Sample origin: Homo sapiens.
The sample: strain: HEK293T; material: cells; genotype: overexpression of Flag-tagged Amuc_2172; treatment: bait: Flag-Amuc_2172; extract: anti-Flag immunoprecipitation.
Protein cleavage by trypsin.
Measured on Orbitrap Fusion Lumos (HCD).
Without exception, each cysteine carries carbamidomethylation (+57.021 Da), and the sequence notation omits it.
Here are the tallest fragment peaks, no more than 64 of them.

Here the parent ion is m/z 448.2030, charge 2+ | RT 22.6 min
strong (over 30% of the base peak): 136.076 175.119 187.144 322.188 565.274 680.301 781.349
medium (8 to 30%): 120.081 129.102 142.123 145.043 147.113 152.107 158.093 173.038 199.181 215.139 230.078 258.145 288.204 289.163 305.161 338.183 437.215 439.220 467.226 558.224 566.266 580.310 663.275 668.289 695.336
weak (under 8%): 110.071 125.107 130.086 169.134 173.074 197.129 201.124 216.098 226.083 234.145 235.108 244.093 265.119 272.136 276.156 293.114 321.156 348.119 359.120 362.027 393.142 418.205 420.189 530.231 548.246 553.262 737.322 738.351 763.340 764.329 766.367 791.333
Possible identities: not identified
Measured neutral mass: 894.391 Da